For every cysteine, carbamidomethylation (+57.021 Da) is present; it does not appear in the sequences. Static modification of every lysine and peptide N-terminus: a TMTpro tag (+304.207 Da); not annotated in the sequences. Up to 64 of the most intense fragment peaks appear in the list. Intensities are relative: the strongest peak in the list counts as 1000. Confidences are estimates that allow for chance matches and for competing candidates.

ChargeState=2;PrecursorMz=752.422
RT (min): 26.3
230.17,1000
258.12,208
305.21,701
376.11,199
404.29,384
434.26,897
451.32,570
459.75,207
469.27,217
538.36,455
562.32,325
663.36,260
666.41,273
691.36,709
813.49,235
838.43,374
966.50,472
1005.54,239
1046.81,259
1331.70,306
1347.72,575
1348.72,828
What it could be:
  EQEFQSK	99%
Modifications: only the fixed ones
Chemical formula: C54[13C]14H108N12[15N]4O21
Monoisotopic mass: 1502.8226 Da
Bonds covered: 6 of 6
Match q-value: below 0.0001
From protein: V-type proton ATPase subunit G 2 (Atp6v1g2, Q9WTT4)
Position in protein: 52-58
Taxon: Mus musculus
Measured neutral mass: 1502.829 Da
Stretches of unproven order: none
Matched peaks: y1+ (451.32), y2+ (538.36), y3+ (666.41), y4+ (813.49), b1+ (434.26), b2+ (562.32), b3+ (691.36), b4+ (838.43), b5+ (966.50), a3+ (663.36), tag ion (305.21)

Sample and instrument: Taxon: Mus musculus. Experimental condition: material: medial prefrontal cortex. The peptides come from proteins digested with trypsin. MS/MS acquired on Orbitrap Fusion Lumos.